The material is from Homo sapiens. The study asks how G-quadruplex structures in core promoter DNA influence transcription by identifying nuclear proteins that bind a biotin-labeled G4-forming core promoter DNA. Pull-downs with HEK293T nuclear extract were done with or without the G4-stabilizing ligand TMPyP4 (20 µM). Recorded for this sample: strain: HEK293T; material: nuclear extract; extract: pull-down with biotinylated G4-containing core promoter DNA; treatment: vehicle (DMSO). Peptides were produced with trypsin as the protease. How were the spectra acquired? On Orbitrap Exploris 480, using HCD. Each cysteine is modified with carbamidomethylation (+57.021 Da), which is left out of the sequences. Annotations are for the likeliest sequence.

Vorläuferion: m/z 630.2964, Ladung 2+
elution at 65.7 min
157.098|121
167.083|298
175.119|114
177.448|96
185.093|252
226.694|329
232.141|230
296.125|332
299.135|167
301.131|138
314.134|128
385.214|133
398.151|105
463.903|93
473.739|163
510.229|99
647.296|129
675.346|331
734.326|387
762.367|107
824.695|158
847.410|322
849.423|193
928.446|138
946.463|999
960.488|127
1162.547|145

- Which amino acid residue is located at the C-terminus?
  That is arginine (R).

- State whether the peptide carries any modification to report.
  No reportable modification.

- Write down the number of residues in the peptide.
  It has 12 residues.

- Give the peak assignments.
  175.12 → y1
675.35 → y6
762.37 → y7
849.42 → y8
946.46 → y9
473.74 → y9^2
1162.55 → y11
185.09 → b2
314.13 → b3
928.45 → y9-18
167.08 → b2-18
296.13 → b3-18
157.10 → a2

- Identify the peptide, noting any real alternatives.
  PSEPSSPQSSTR
Confidence: very strong
Not ruled out: none in contention

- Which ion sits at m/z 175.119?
  m/z 175.119, ion y1, the last residue (R), charge 1+.